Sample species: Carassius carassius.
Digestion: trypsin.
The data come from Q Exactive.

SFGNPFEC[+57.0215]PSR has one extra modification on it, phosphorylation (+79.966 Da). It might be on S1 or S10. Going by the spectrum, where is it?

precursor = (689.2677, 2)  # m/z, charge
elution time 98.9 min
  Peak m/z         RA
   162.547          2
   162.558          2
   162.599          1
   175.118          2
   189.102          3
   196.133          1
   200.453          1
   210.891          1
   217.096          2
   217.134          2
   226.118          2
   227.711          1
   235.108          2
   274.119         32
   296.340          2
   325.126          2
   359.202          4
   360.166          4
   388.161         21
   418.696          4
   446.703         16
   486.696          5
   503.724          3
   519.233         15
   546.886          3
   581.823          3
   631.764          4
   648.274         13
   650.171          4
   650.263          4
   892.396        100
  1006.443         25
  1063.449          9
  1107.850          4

Supporting ion data: y7++ at 446.703, y7 at 892.396 and y8 at 1006.443. Fit: S1, not S10. The modification is located at S1, i.e. S[+79.9663]FGNPFEC[+57.0215]PSR.

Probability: 99%
Marked peaks: y1 = 175.118; b2-H3PO4 = 217.096; b3-H3PO4 = 274.119; y3 = 359.202; b4-H3PO4 = 388.161; y7++ = 446.703; y8++ = 503.724; y4 = 519.233; y5 = 648.274; y7 = 892.396; y8 = 1006.443; y9 = 1063.449